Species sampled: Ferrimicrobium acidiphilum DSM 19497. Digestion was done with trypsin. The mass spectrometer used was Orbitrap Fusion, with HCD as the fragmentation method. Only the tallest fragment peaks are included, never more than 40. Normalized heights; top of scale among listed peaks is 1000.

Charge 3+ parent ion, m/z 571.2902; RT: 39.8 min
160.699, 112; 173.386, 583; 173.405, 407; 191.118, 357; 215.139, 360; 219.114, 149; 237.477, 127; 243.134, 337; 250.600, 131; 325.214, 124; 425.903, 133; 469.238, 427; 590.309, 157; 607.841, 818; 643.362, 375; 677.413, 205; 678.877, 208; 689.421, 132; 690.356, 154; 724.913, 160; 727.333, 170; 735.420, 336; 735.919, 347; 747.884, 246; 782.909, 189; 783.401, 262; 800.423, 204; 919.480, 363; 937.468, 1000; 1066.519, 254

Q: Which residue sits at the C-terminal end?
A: H, histidine.

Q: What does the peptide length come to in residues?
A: Residues: 14.

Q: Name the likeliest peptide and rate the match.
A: {"FANSLLEPLWNRDH": 0.99}

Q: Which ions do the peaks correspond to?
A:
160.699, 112 [unknown]; 173.386, 583 [unknown]; 173.405, 407 [unknown]; 191.118, 357 [a2]; 215.139, 360 [unknown]; 219.114, 149 [b2]; 237.477, 127 [unknown]; 243.134, 337 [unknown]; 250.600, 131 [unknown]; 325.214, 124 [unknown]; 425.903, 133 [unknown]; 469.238, 427 [y7^2+]; 590.309, 157 [y9^2+]; 607.841, 818 [unknown]; 643.362, 375 [unknown]; 677.413, 205 [unknown]; 678.877, 208 [unknown]; 689.421, 132 [unknown]; 690.356, 154 [y11^2+]; 724.913, 160 [unknown]; 727.333, 170 [y5]; 735.420, 336 [unknown]; 735.919, 347 [unknown]; 747.884, 246 [unknown]; 782.909, 189 [y13^2+]; 783.401, 262 [unknown]; 800.423, 204 [unknown]; 919.480, 363 [unknown]; 937.468, 1000 [y7]; 1066.519, 254 [y8]